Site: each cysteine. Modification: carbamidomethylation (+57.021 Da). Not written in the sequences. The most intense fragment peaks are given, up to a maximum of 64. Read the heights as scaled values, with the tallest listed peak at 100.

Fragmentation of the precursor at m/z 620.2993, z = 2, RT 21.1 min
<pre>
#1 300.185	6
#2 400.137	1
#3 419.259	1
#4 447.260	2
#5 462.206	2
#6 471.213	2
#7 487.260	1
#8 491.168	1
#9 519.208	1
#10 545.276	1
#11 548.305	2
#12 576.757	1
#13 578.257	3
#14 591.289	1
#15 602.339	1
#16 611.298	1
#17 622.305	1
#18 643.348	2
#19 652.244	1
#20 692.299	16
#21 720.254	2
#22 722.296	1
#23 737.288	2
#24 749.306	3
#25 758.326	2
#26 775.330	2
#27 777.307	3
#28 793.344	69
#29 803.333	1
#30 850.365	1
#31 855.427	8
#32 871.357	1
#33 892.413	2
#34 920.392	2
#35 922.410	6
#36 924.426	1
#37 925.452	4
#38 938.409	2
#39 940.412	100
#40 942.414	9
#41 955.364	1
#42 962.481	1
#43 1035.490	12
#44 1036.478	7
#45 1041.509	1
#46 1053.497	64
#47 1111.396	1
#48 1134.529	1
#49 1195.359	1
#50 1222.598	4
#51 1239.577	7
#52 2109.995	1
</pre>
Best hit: SVIFTNDCVGK
Conf.: firm
Alternative assignments: none close
Monoisotopic mass: 1238.5965 Da
Intensity explained: 76%
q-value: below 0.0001
Precursor neutral mass: 1238.584 Da
Order taken from the database: S1-V2, D7-V9, G10-K11
Assigned peaks:
- y5, 578.257
- y6, 692.299
- y7, 793.344
- y8, 940.412
- y9, 1053.497
- b4, 447.260
- b5, 548.305
- b9, 1036.478
- y7-H2O, 775.330
- y8-H2O, 922.410
- y9-H2O, 1035.490
- prec-H2O++, 611.298

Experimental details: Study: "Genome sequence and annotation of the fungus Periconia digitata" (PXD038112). Material from Periconia digitata was analysed. Sample conditions: strain: Y3 (CNCM I-4278); material: mycelium. The protein sample was treated with trypsin for digestion. Measured on timsTOF Pro.